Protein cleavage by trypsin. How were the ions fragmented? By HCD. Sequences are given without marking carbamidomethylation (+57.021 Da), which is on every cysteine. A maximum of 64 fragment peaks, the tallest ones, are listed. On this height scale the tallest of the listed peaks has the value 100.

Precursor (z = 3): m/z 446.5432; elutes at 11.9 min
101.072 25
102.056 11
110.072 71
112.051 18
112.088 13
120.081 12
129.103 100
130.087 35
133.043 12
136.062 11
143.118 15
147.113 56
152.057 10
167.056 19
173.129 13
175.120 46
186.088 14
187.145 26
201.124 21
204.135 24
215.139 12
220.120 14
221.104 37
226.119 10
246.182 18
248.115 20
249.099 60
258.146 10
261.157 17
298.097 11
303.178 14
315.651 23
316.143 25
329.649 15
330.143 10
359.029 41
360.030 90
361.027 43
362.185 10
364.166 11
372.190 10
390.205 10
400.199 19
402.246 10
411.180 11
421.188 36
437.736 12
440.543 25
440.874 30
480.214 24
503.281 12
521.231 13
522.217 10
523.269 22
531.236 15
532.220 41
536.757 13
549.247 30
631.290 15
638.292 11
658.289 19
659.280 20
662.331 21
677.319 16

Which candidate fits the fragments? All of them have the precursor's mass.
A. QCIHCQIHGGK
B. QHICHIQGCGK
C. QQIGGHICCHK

Choice B (QHICHIQGCGK). Matched b and y ion counts: 4 for A, 9 for B and 1 for C.

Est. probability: 99%
Explained peaks:
a1 101.072
immonium H 110.072
y1-H2O 129.103
y1-NH3 130.087
immonium C(cam) 133.043
y1 147.113
int. QG 186.088
y2 204.135
b2-H2O 248.115
b2-NH3 249.099
int. CH 298.097
b5-H2O^2 329.649
b5-NH3^2 330.143
b3-NH3 362.185
y3 364.166
y7^2 400.199
int. HIC 411.180
y4 421.188
prec-H2O^3 440.543
prec-NH3^3 440.874
y8^2 480.214
b4-H2O 521.231
b4-NH3 522.217
y5-NH3 532.220
y9^2 536.757
y5 549.247
b5-H2O 658.289
b5-NH3 659.280
y6 662.331